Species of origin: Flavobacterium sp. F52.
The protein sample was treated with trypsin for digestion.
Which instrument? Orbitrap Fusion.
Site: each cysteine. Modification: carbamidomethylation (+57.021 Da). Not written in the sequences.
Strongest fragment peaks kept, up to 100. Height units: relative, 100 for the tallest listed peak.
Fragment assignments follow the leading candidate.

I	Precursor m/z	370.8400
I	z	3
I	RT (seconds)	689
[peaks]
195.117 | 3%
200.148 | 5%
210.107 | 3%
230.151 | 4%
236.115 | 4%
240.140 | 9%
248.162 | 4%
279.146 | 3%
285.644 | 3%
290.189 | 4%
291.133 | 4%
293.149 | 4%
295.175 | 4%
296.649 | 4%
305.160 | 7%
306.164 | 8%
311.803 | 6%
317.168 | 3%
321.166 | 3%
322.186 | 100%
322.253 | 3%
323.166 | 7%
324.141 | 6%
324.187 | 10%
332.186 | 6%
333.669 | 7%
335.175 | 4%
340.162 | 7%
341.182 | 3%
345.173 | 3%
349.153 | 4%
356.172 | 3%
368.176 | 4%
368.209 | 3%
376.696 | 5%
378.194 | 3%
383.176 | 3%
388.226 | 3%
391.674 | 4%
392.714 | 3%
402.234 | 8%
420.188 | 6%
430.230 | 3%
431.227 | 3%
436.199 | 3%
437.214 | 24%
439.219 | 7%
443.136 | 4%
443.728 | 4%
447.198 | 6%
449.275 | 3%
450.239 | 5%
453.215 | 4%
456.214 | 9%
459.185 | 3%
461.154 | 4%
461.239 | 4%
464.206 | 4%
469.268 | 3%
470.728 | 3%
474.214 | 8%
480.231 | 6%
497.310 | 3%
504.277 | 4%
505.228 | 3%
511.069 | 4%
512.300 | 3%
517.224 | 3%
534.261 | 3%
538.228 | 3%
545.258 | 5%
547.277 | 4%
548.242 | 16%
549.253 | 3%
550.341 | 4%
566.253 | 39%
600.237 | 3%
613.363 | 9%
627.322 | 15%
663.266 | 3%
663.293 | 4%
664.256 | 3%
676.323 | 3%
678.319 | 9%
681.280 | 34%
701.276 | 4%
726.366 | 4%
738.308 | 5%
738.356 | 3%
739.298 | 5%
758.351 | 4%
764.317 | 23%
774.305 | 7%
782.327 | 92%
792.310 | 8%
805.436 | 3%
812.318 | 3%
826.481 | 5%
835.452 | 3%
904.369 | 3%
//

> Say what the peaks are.
322.19 y2 | 782.33 y6 | 566.25 y4 | 681.28 y5 | 437.21 y3 | 764.32 y6-H2O | 548.24 y4-H2O | 402.23 a4 | 305.16 y2-NH3 | 420.19 y3-NH3 | 447.20 y7-NH3 2+ | 545.26 b5 | 391.67 y6 2+ | 230.15 KT internal | 663.27 y5-H2O | 345.17 KTD internal | 430.23 b4 | 664.26 y5-NH3 | 210.11 y3-H2O 2+

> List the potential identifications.
AEKTDEDFR 0.99

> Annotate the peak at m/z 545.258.
mz=545.258; ion=b5; description=the first 5 residues (AEKTD), charge 1+

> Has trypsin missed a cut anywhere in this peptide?
1, on the C-terminal side of K3.